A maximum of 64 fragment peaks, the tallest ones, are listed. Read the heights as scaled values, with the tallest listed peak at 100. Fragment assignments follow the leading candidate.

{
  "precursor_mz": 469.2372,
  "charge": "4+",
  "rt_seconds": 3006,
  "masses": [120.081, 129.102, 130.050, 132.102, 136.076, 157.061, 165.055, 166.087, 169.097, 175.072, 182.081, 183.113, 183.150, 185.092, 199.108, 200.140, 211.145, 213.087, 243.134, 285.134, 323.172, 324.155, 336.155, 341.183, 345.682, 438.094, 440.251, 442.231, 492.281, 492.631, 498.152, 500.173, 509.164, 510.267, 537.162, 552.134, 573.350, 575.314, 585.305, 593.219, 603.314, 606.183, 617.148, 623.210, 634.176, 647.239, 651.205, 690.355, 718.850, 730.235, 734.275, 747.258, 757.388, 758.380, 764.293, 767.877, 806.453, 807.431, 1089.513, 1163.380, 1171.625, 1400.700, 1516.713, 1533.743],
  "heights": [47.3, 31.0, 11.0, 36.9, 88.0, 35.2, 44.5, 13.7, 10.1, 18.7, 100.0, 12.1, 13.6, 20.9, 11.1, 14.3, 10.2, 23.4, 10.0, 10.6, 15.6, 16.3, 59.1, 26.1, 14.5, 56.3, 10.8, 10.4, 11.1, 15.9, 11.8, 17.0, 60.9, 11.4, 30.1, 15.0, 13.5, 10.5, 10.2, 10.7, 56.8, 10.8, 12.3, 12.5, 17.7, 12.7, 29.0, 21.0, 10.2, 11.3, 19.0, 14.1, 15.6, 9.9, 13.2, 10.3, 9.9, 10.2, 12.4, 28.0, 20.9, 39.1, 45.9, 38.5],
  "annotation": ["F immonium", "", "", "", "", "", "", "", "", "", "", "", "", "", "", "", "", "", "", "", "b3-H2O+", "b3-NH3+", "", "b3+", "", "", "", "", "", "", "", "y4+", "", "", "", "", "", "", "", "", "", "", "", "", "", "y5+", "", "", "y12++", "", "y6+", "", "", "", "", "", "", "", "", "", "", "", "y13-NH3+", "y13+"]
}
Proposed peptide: KPDPPHIKNLSFHNDD 90%
Modifications: none | Formula: C83H124N24O26 | Calculated mass: 1872.9119 Da | Mass error: +4.2 ppm | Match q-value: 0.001 | Protein match: Interleukin-13 receptor subunit alpha-1 (IL13RA1, P78552) | Protein positions: 227-242 | Protein's organism: Homo sapiens | Residues whose order the peaks leave open: K1-D3, P5-L10, H13-D16

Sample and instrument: The material is from Homo sapiens. The study identifies influenza B virus peptides presented by HLA-B*07:02, -B*08:01 and -B*35:01, using C1R B-lymphoblastoid cells transfected with each allele, infected with influenza B or left uninfected, and profiling HLA class I immunopeptidomes. This deposit holds the uninfected C1R.B*07:02 and C1R.B*35:01 samples, each split into 9 peptide fraction pools. Conditions of this sample: strain: C1R.B*35:01; material: B-lymphoblastoid cells; genotype: transfected with HLA-B*35:01; treatment: uninfected; extract: HLA class I peptides immunopurified with W6/32 antibody; fraction: pool 5. Peptides analyzed as is, no protease digest. The data come from Q Exactive.